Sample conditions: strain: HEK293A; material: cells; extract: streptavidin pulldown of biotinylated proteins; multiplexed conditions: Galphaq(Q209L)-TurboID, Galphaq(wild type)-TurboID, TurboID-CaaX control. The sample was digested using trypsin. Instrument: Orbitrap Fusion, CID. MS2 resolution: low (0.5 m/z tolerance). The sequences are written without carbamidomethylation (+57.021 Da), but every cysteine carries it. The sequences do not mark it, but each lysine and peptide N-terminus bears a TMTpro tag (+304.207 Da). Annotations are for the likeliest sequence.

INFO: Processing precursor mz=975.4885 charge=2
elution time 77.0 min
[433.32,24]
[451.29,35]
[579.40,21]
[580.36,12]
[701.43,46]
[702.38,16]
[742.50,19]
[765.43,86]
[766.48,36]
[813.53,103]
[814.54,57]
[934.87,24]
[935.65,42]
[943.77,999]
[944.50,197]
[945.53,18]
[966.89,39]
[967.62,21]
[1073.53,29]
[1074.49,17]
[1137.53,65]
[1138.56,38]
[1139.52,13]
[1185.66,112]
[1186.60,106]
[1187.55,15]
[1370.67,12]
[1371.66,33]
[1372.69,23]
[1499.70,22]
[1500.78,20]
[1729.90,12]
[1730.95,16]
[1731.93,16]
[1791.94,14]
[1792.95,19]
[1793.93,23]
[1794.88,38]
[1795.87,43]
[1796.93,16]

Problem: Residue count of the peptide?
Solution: Residue count: 11.

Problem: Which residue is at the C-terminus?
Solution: It is lysine (K).

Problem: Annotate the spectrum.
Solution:
ion	m/z
y(1) +K	451.29
y(2) +Q	579.40
y(3) +Y	742.50
y(4) +A	813.53
y(7) +PCD	1185.66
b(4)	765.43
b(7) +PCD	1137.53
b(9) +AY	1371.66
b(4) iso1	766.48
y(4) iso1	814.54
b(7) iso1	1138.56
b(9) iso1	1372.69

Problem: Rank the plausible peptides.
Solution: QM[+15.9949]GQPCDAYQK
ID confidence: 99%

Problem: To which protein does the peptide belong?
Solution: Desmoplakin (DSP, P15924), residues 130 to 140.

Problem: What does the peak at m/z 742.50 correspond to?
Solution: The ion observed at m/z 742.50 is y(3). It represents the last 3 residues (YQK), charge 1+.